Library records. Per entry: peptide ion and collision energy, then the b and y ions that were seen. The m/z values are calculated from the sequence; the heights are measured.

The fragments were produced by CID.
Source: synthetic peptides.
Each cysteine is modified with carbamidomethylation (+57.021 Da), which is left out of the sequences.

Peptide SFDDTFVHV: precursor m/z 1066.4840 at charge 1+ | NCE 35
[350.135, 7] "b3+"
[354.214, 83] "y3+"
[465.162, 43] "b4+"
[501.282, 37] "y4+"
[566.209, 28] "b5+"
[602.330, 159] "y5+"
[713.278, 141] "b6+"
[717.357, 168] "y6+"
[812.346, 238] "b7+"
[832.384, 72] "y7+"
[949.405, 999] "b8+"
[979.452, 4] "y8+"

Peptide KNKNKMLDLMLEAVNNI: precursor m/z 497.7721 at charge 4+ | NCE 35
[186.124, 5] "b3++"
[205.131, 5] "b5+++"
[243.145, 27] "b2+"
[246.145, 25] "y2+"
[248.811, 10] "b6+++"
[307.193, 11] "b5++"
[360.188, 51] "y3+"
[362.543, 30] "b9+++"
[371.240, 13] "b3+"
[372.713, 12] "b6++"
[406.223, 266] "b10+++"
[429.255, 49] "b7++"
[443.918, 885] "b11+++"
[459.256, 180] "y4+"
[485.283, 166] "b4+"
[486.768, 999] "b8++"
[486.932, 999] "b12+++"
[510.611, 332] "b13+++"
[530.293, 156] "y5+"
[543.310, 76] "b9++"
[543.634, 248] "b14+++"
[581.648, 265] "b15+++"
[582.648, 26] "y15+++"
[608.831, 700] "b10++"
[659.336, 187] "y6+"
[665.373, 252] "b11++"
[729.894, 145] "b12++"
[744.419, 6] "b6+"
[752.399, 11] "y13++"
[765.413, 144] "b13++"
[772.420, 67] "y7+"
[809.421, 7] "y14++"
[814.947, 83] "b14++"
[857.503, 5] "b7+"
[871.968, 53] "b15++"
[903.460, 1] "y8+"
[928.990, 1] "b16++"
[972.530, 1] "b8+"
[1131.571, 5] "y10+"

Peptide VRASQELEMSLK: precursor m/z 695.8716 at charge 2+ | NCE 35
[256.177, 62] "b2+"
[260.197, 81] "y2+"
[327.214, 35] "b3+"
[336.177, 5] "b6++"
[347.229, 179] "y3+"
[360.702, 2] "y6++"
[392.719, 92] "b7++"
[414.246, 39] "b4+"
[425.223, 15] "y7++"
[457.241, 119] "b8++"
[478.269, 496] "y4+"
[489.252, 4] "y8++"
[522.761, 38] "b9++"
[542.305, 82] "b5+"
[566.277, 104] "b10++"
[568.287, 49] "y10++"
[607.312, 141] "y5+"
[622.819, 58] "b11++"
[671.347, 276] "b6+"
[720.396, 188] "y6+"
[784.431, 285] "b7+"
[849.439, 53] "y7+"
[913.474, 999] "b8+"
[977.497, 28] "y8+"
[1044.514, 375] "b9+"
[1064.529, 53] "y9+"
[1131.546, 376] "b10+"
[1135.566, 184] "y10+"
[1244.630, 650] "b11+"

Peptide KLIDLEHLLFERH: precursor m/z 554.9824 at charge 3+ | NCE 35
[156.077, 4] "y1+"
[178.139, 1] "b3++"
[221.114, 1] "y3++"
[242.186, 13] "b2+"
[294.648, 9] "y4++"
[312.178, 48] "y2+"
[351.190, 9] "y5++"
[355.270, 15] "b3+"
[407.732, 90] "y6++"
[425.245, 275] "b7++"
[441.220, 69] "y3+"
[470.297, 62] "b4+"
[476.262, 107] "y7++"
[481.787, 250] "b8++"
[538.329, 180] "b9++"
[540.783, 30] "y8++"
[583.381, 9] "b5+"
[588.289, 322] "y4+"
[597.325, 206] "y9++"
[611.863, 38] "b10++"
[654.838, 198] "y10++"
[676.385, 36] "b11++"
[701.373, 390] "y5+"
[711.380, 737] "y11++"
[712.424, 165] "b6+"
[754.435, 270] "b12++"
[767.922, 999] "y12++"
[814.457, 114] "y6+"
[849.483, 116] "b7+"
[951.516, 19] "y7+"
[962.567, 16] "b8+"
[1075.651, 4] "b9+"
[1080.558, 4] "y8+"
[1193.643, 1] "y9+"
[1222.719, 2] "b10+"
[1308.670, 3] "y10+"
[1351.762, 1] "b11+"

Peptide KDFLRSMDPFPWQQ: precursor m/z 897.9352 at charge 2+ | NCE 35
[275.135, 20] "y2+"
[391.198, 6] "b3+"
[461.214, 8] "y3+"
[497.245, 21] "b8++"
[504.282, 6] "b4+"
[558.267, 268] "y4+"
[619.305, 49] "b10++"
[646.298, 52] "y10++"
[660.383, 51] "b5+"
[667.832, 22] "b11++"
[705.336, 60] "y5+"
[747.415, 8] "b6+"
[760.871, 84] "b12++"
[776.374, 53] "y12++"
[802.388, 651] "y6+"
[824.901, 846] "b13++"
[833.888, 75] "y13++"
[878.455, 100] "b7+"
[917.415, 23] "y7+"
[993.482, 999] "b8+"
[1048.456, 33] "y8+"
[1090.535, 11] "b9+"
[1135.488, 55] "y9+"
[1237.603, 296] "b10+"
[1291.589, 22] "y10+"
[1334.656, 13] "b11+"
[1404.673, 32] "y11+"
[1520.735, 50] "b12+"
[1551.741, 68] "y12+"
[1648.794, 42] "b13+"
[1666.768, 13] "y13+"

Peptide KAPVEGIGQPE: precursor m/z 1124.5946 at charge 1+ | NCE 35
[396.261, 4] "b4+"
[430.193, 1] "y4+"
[525.303, 54] "b5+"
[582.325, 18] "b6+"
[600.299, 15] "y6+"
[695.409, 137] "b7+"
[729.341, 22] "y7+"
[752.430, 139] "b8+"
[828.410, 5] "y8+"
[880.489, 999] "b9+"
[925.463, 194] "y9+"
[977.541, 192] "b10+"
[996.500, 75] "y10+"

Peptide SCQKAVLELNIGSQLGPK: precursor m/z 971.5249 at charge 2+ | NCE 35
[301.187, 115] "y3+"
[376.129, 88] "b3+"
[414.271, 111] "y4+"
[457.259, 7] "y9++"
[504.223, 141] "b4+"
[515.273, 27] "b9++"
[542.330, 81] "y5+"
[572.295, 53] "b10++"
[575.261, 267] "b5+"
[578.322, 43] "y11++"
[629.362, 290] "y6+"
[657.348, 138] "b12++"
[674.329, 626] "b6+"
[684.398, 48] "y13++"
[686.383, 809] "y7+"
[700.864, 78] "b13++"
[787.413, 567] "b7+"
[799.467, 440] "y8+"
[821.435, 106] "b15++"
[847.994, 160] "y16++"
[898.472, 356] "b17++"
[913.510, 861] "y9+"
[916.456, 483] "b8+"
[928.009, 246] "y17++"
[1026.594, 752] "y10+"
[1029.540, 326] "b9+"
[1143.583, 159] "b10+"
[1155.637, 864] "y11+"
[1256.667, 276] "b11+"
[1268.721, 999] "y12+"
[1313.688, 91] "b12+"
[1367.789, 472] "y13+"
[1400.720, 52] "b13+"
[1438.826, 338] "y14+"
[1528.779, 68] "b14+"
[1566.921, 80] "y15+"
[1641.863, 36] "b15+"
[1698.884, 38] "b16+"
[1795.937, 16] "b17+"

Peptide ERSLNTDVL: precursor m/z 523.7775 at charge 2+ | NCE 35
[231.170, 69] "y2+"
[243.637, 1] "b4++"
[286.151, 17] "b2+"
[346.197, 15] "y3+"
[351.182, 1] "b6++"
[373.183, 7] "b3+"
[408.696, 57] "b7++"
[447.245, 38] "y4+"
[458.230, 999] "b8++"
[486.267, 31] "b4+"
[561.288, 20] "y5+"
[600.310, 51] "b5+"
[674.372, 2] "y6+"
[701.358, 36] "b6+"
[761.404, 23] "y7+"
[816.385, 211] "b7+"
[915.453, 324] "b8+"
[917.505, 3] "y8+"

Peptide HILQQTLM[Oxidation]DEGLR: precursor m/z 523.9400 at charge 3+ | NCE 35
[173.116, 3] "y3++"
[175.119, 53] "y1+"
[182.621, 1] "b3++"
[246.650, 23] "b4++"
[251.150, 39] "b2+"
[288.203, 22] "y2+"
[295.151, 12] "y5++"
[310.679, 55] "b5++"
[345.224, 157] "y3+"
[361.203, 384] "b6++"
[364.234, 41] "b3+"
[417.745, 167] "b7++"
[425.210, 201] "y7++"
[474.267, 179] "y4+"
[475.734, 126] "y8++"
[491.263, 340] "b8++"
[492.293, 205] "b4+"
[539.763, 71] "y9++"
[548.776, 50] "b9++"
[589.294, 387] "y5+"
[603.793, 11] "y10++"
[613.298, 115] "b10++"
[620.352, 128] "b5+"
[641.808, 56] "b11++"
[660.335, 22] "y11++"
[698.350, 128] "b12++"
[721.399, 176] "b6+"
[736.329, 999] "y6+"
[834.483, 78] "b7+"
[849.413, 190] "y7+"
[950.461, 51] "y8+"
[981.519, 10] "b8+"
[1078.520, 3] "y9+"
[1096.546, 1] "b9+"
[1225.588, 1] "b10+"
[1282.610, 3] "b11+"

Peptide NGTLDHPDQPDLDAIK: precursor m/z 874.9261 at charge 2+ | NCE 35
[260.197, 14] "y2+"
[273.119, 12] "b3+"
[331.234, 114] "y3+"
[386.203, 7] "b4+"
[446.261, 41] "y4+"
[450.245, 7] "y8++"
[501.230, 43] "b5+"
[538.244, 7] "b10++"
[556.285, 24] "y10++"
[559.345, 242] "y5+"
[595.757, 22] "b11++"
[624.815, 147] "y11++"
[638.289, 448] "b6+"
[652.299, 26] "b12++"
[674.372, 26] "y6+"
[682.328, 41] "y12++"
[709.813, 131] "b13++"
[735.342, 38] "b7+"
[738.870, 66] "y13++"
[745.331, 131] "b14++"
[771.425, 287] "y7+"
[789.394, 85] "y14++"
[801.873, 44] "b15++"
[817.905, 119] "y15++"
[850.369, 300] "b8+"
[899.483, 154] "y8+"
[978.428, 280] "b9+"
[1014.510, 77] "y9+"
[1075.480, 12] "b10+"
[1111.563, 999] "y10+"
[1190.507, 262] "b11+"
[1248.622, 193] "y11+"
[1303.591, 65] "b12+"
[1363.649, 80] "y12+"
[1418.618, 203] "b13+"
[1476.733, 22] "y13+"
[1489.655, 123] "b14+"
[1577.781, 2] "y14+"
[1602.740, 114] "b15+"

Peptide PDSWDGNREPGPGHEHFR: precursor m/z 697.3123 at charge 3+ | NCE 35
[213.087, 71] "b2+"
[230.127, 2] "y3++"
[300.119, 102] "b3+"
[322.187, 12] "y2+"
[363.178, 54] "y5++"
[440.215, 252] "y7++"
[459.246, 122] "y3+"
[468.725, 125] "y8++"
[486.198, 47] "b4+"
[517.252, 677] "y9++"
[529.220, 89] "b9++"
[577.747, 10] "b10++"
[581.773, 100] "y10++"
[588.289, 134] "y4+"
[601.225, 327] "b5+"
[606.257, 33] "b11++"
[658.247, 53] "b6+"
[659.824, 157] "y11++"
[683.295, 50] "b13++"
[716.845, 80] "y12++"
[725.348, 102] "y5+"
[745.356, 999] "y13++"
[751.824, 87] "b14++"
[772.290, 31] "b7+"
[782.369, 63] "y6+"
[802.869, 444] "y14++"
[816.345, 77] "b15++"
[879.422, 126] "y7+"
[884.875, 54] "b16++"
[895.909, 310] "y15++"
[928.391, 22] "b8+"
[936.443, 66] "y8+"
[939.425, 831] "y16++"
[958.409, 86] "b17++"
[996.938, 355] "y17++"
[1033.496, 159] "y9+"
[1057.433, 261] "b9+"
[1154.486, 1] "b10+"
[1162.539, 13] "y10+"
[1211.508, 37] "b11+"
[1308.560, 4] "b12+"
[1318.640, 7] "y11+"
[1365.582, 3] "b13+"